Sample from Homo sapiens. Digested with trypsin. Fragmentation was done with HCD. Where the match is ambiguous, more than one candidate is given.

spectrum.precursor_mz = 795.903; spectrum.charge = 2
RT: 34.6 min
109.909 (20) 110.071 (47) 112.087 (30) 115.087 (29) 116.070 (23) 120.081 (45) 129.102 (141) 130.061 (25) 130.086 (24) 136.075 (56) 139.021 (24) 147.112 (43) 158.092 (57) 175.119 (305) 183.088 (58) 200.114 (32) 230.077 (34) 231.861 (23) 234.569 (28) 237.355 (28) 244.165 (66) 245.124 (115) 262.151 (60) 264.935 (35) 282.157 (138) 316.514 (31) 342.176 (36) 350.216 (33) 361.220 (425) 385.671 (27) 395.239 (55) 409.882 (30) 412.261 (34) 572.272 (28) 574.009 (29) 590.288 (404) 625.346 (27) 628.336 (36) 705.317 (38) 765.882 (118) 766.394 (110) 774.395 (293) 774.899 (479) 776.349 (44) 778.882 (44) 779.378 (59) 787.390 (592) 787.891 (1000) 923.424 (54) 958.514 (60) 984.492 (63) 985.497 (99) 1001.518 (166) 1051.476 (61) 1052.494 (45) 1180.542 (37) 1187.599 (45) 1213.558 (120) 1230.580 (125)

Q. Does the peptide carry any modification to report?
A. Yes, this peptide has carbamylation on the N-terminus.

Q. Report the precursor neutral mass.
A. 1589.791 Da; that is (m/z − 1.00728) times 2.

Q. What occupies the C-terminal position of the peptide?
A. That is arginine (R).

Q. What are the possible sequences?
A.
1. [Carbamyl]-RVLQQFADNDVSR | very strong

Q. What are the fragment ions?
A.
ion	m/z
immonium R-NH3	112.09
immonium F	120.08
y1-NH3	158.09
y1	175.12
b1	200.11
internal DN	230.08
y2-NH3	245.12
y2	262.15
b2-NH3	282.16
y3	361.22
b3-NH3	395.24
b3	412.26
y5-H2O	572.27
y5	590.29
y6	705.32
y7	776.35
prec-NH3++	787.39
prec-NH3++ M+1	787.89
y8	923.42
b8-NH3	984.49
b8	1001.52
y9	1051.48
b10-NH3	1213.56
b10	1230.58

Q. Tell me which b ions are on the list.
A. b1, b3, b8 and b10.